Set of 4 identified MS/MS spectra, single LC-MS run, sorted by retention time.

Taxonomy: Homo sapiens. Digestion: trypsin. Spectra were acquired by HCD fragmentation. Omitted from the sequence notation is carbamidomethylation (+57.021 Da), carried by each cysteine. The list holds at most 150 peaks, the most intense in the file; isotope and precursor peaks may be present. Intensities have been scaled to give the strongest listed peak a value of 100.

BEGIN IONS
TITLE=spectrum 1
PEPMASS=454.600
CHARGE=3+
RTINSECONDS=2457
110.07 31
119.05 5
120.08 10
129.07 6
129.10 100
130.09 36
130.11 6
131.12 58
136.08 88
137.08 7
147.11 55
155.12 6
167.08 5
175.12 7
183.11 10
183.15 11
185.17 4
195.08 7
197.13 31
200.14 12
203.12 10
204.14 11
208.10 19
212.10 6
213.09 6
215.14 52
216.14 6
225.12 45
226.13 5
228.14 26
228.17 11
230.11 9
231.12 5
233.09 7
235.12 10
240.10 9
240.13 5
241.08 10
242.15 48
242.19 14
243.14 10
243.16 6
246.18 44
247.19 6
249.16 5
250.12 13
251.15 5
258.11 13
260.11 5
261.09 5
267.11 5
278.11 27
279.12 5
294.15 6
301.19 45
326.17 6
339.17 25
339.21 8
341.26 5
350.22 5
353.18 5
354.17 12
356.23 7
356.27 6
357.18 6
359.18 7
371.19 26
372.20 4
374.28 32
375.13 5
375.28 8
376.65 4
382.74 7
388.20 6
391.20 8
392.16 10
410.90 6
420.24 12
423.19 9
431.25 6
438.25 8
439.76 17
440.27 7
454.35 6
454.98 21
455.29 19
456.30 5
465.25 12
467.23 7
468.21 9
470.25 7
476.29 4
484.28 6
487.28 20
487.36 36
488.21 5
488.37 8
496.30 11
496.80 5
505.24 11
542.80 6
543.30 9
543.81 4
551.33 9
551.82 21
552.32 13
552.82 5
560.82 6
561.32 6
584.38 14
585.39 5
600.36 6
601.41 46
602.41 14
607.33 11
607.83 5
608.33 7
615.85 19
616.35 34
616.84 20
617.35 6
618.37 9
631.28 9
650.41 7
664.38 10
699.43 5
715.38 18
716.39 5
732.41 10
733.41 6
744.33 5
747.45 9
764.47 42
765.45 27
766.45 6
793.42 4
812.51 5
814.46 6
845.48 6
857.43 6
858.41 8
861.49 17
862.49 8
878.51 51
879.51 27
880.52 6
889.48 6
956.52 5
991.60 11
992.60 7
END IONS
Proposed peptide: LQELNYNLKVK
Match probability: 0.99
Chemical formula: C62H104N16O18 | Calculated monoisotopic mass: 1360.7715 Da | Backbone bonds with an ion: 9 of 10 | Species: Homo sapiens | Observed mass: 1360.778 Da | Order not fixed by the main ion series: L1-Q2
Peak labels: 129.10 is y1-H2O, 130.09 is y1-NH3, 130.11 is y1-H2O+i, 136.08 is Imm-Y, 137.08 is Imm-Y+i, 147.11 is y1, 200.14 is int(LN-CO), 215.14 is int(EL-CO), 216.14 is int(EL-CO)+i, 225.12 is b2-NH3, 226.13 is b2-NH3+i, 228.14 is int(LN), 228.17 is y2-H2O, 230.11 is int(QE-CO), 240.10 is int(QE-H2O), 242.15 is b2, 242.19 is int(LK), 243.14 is int(EL), 243.16 is b2+i, 246.18 is y2, 247.19 is y2+i, 250.12 is int(NY-CO), 258.11 is int(QE), 278.11 is int(NY), 279.12 is int(NY)+i, 339.17 is int(ELN-H2O), 341.26 is int(LKV), 353.18 is b3-H2O, 354.17 is b3-NH3, 356.23 is int(NLK), 356.27 is y3-H2O, 357.18 is int(ELN), 371.19 is b3, 372.20 is b3+i, 374.28 is y3, 375.28 is y3+i, 382.74 is y6^2, 391.20 is int(LNY), 392.16 is int(NYN), 431.25 is y7-NH3^2, 439.76 is y7^2, 440.27 is y7^2+i, 484.28 is b4, 487.36 is y4, 488.37 is y4+i, 496.30 is y8^2, 496.80 is y8^2+i, 505.24 is int(LNYN), 551.82 is y9-H2O^2, 552.32 is y9-H2O^2+i, 552.82 is y9-H2O^2+2i, 560.82 is y9^2, 561.32 is y9^2+i, 584.38 is y5-NH3, 585.39 is y5-NH3+i, 601.41 is y5, 602.41 is y5+i, 615.85 is y10-H2O^2, 616.35 is y10-NH3^2, 616.84 is y10-NH3^2+i, 617.35 is y10-NH3^2+2i, 747.45 is y6-NH3, 764.47 is y6, 857.43 is b7-H2O, 858.41 is b7-NH3, 861.49 is y7-NH3, 862.49 is y7-NH3+i, 878.51 is y7, 879.51 is y7+i, 880.52 is y7+2i, 991.60 is y8, 992.60 is y8+i

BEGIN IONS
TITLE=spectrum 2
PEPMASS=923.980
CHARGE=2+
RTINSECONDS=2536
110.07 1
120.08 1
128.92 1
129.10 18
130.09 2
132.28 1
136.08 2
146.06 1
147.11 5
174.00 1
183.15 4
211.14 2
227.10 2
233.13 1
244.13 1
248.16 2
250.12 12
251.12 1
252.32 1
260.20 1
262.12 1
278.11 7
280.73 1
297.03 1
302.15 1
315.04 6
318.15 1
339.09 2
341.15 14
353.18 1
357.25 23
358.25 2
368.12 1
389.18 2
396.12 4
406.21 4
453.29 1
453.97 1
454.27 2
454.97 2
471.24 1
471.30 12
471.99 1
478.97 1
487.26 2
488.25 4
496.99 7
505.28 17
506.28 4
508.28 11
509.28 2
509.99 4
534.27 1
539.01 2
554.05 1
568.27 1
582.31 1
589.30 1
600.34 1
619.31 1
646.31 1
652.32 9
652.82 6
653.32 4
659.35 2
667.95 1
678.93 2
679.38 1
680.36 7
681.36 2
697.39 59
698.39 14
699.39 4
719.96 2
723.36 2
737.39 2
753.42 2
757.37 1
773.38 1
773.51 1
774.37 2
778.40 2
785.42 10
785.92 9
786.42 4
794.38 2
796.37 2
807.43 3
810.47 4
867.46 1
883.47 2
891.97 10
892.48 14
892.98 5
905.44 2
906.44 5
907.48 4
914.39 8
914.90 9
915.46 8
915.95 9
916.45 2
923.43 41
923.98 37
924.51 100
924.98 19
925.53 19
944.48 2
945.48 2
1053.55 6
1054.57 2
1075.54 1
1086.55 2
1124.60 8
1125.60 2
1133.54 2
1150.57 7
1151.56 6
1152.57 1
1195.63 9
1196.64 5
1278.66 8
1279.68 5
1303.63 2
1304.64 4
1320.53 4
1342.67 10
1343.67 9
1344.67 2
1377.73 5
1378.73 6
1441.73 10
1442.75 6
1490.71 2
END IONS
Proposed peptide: NYKVM(ox)AAENIPENPLK
Match probability: 0.99
Chemical formula: C81H131N21O26S | Calculated monoisotopic mass: 1845.9295 Da | Backbone bonds with an ion: 13 of 15 | Species: Homo sapiens | Observed mass: 1845.945 Da | Order not fixed by the main ion series: N1-Y2, E8-N9
Peak labels: 129.10 is y1-H2O, 130.09 is y1-NH3, 136.08 is Imm-Y, 147.11 is y1, 183.15 is int(IP-CO), 211.14 is int(IP), 227.10 is int(PE), 250.12 is a2, 251.12 is a2+i, 260.20 is y2, 278.11 is b2, 318.15 is int(VM(ox)A), 341.15 is int(PEN), 357.25 is y3, 358.25 is y3+i, 389.18 is b3-NH3, 406.21 is b3, 453.29 is y4-H2O, 454.27 is y4-NH3, 471.30 is y4, 487.26 is b4-H2O, 488.25 is b4-NH3, 505.28 is b4, 506.28 is b4+i, 600.34 is y5, 652.32 is b5, 653.32 is b5+i, 659.35 is b6-CH4SO, 679.38 is y6-H2O, 680.36 is y6-NH3, 681.36 is y6-NH3+i, 697.39 is y6, 698.39 is y6+i, 723.36 is b6, 753.42 is y14-CH4SO^2, 785.42 is y14^2, 785.92 is y14^2+i, 786.42 is y14^2+2i, 794.38 is b7, 810.47 is y7, 891.97 is p-CH4SO^2, 892.48 is p-CH4SO^2+i, 892.98 is p-CH4SO^2+2i, 907.48 is y8-NH3, 915.46 is p-NH3^2, 915.95 is p-NH3^2+i, 916.45 is p-NH3^2+2i, 923.98 is p^2, 1053.55 is y9, 1124.60 is y10, 1125.60 is y10+i, 1133.54 is b10-NH3, 1150.57 is b10, 1195.63 is y11, 1196.64 is y11+i, 1342.67 is y12, 1343.67 is y12+i, 1344.67 is y12+2i, 1377.73 is y13-CH4SO, 1378.73 is y13-CH4SO+i, 1441.73 is y13, 1490.71 is b13

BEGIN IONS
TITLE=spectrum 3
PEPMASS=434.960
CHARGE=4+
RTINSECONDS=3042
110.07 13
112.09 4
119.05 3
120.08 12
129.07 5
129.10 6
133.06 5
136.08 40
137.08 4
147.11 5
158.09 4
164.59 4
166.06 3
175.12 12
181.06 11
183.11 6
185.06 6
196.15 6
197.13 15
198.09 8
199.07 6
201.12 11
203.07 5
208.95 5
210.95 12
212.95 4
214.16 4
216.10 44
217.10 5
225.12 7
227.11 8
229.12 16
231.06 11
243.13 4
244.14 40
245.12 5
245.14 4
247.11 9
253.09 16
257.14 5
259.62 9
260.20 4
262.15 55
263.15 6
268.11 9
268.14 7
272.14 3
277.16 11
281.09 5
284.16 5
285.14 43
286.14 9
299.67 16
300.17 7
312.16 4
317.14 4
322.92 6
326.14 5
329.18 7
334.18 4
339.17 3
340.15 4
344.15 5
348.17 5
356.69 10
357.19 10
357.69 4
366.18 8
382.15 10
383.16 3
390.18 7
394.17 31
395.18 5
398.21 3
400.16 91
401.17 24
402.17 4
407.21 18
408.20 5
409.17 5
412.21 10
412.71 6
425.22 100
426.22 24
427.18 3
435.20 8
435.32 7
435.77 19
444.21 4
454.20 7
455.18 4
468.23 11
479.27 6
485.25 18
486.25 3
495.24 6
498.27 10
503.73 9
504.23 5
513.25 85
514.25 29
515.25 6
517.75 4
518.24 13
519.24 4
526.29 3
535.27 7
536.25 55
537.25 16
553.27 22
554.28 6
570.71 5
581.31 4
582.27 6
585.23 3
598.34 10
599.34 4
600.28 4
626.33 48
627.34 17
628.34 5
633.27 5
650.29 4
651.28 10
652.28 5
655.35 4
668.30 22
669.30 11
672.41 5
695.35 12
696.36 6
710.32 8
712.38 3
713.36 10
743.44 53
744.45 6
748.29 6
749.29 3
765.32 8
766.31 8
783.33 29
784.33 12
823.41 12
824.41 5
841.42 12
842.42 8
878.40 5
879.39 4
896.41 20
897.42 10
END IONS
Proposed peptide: FHDLLSQLDDQYSR
Match probability: 0.90
Chemical formula: C76H113N21O26 | Calculated monoisotopic mass: 1735.8166 Da | Backbone bonds with an ion: 12 of 13 | Species: Homo sapiens | Observed mass: 1735.811 Da | Order not fixed by the main ion series: F1-H2
Peak labels: 110.07 is Imm-H, 112.09 is Imm-R-NH3, 120.08 is Imm-F, 136.08 is Imm-Y, 137.08 is Imm-Y+i, 158.09 is y1-NH3, 175.12 is y1, 183.11 is int(LS-H2O), 198.09 is int(SQ-H2O), 201.12 is int(LS), 203.07 is int(DD-CO), 216.10 is int(SQ), 217.10 is int(SQ)+i, 229.12 is int(DL), 231.06 is int(DD), 244.14 is y2-H2O, 245.14 is y2-H2O+i, 253.09 is int(HD), 257.14 is a2, 262.15 is y2, 263.15 is y2+i, 268.14 is y4-H2O^2, 285.14 is b2, 286.14 is b2+i, 326.14 is y5-NH3^2, 329.18 is int(LSQ), 357.19 is b6^2, 357.69 is b6^2+i, 366.18 is int(HDL), 382.15 is b3-H2O, 383.16 is b3-H2O+i, 400.16 is b3, 401.17 is b3+i, 402.17 is b3+2i, 407.21 is y3-H2O, 412.21 is b7-H2O^2, 412.71 is b7-H2O^2+i, 425.22 is y3, 426.22 is y3+i, 444.21 is int(SQLD), 479.27 is int(HDLL), 485.25 is a4, 486.25 is a4+i, 495.24 is b4-H2O, 503.73 is y8-H2O^2, 504.23 is y8-H2O^2+i, 513.25 is b4, 514.25 is b4+i, 515.25 is b4+2i, 535.27 is b9^2, 536.25 is y4-NH3, 537.25 is y4-NH3+i, 553.27 is y4, 554.28 is y4+i, 598.34 is a5, 599.34 is a5+i, 626.33 is b5, 627.34 is b5+i, 628.34 is b5+2i, 650.29 is y5-H2O, 651.28 is y5-NH3, 652.28 is y5-NH3+i, 668.30 is y5, 669.30 is y5+i, 695.35 is b6-H2O, 696.36 is b6-H2O+i, 713.36 is b6, 765.32 is y6-H2O, 766.31 is y6-NH3, 783.33 is y6, 784.33 is y6+i, 823.41 is b7-H2O, 824.41 is b7-H2O+i, 841.42 is b7, 842.42 is b7+i, 878.40 is y7-H2O, 879.39 is y7-NH3, 896.41 is y7, 897.42 is y7+i

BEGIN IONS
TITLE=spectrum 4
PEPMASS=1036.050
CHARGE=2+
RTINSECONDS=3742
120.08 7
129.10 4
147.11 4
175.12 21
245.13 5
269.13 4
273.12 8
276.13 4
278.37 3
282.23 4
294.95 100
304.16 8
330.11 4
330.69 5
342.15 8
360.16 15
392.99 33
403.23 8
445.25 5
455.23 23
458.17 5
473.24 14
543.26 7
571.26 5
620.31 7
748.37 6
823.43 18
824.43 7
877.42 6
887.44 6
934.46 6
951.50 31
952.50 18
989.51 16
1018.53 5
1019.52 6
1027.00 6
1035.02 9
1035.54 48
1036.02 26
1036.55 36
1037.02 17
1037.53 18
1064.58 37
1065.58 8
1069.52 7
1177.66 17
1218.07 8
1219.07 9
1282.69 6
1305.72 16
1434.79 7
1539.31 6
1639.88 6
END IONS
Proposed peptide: (ac)-TFSLFQQLIQSSFVVER
Match probability: 0.99
Chemical formula: C96H147N23O28 | Calculated monoisotopic mass: 2070.0786 Da | Backbone bonds with an ion: 7 of 16 | Species: Homo sapiens | Observed mass: 2070.085 Da | Order not fixed by the main ion series: T1-Q6, I9-Q10, S11-V14
Peak labels: 120.08 is Imm-F, 175.12 is y1, 273.12 is b2-H2O, 276.13 is int(FQ), 304.16 is y2, 360.16 is b3-H2O, 403.23 is y3, 473.24 is b4-H2O, 620.31 is b5-H2O, 748.37 is b6-H2O, 823.43 is y7, 824.43 is y7+i, 934.46 is y8-NH3, 989.51 is b8-H2O, 1064.58 is y9, 1065.58 is y9+i, 1177.66 is y10, 1305.72 is y11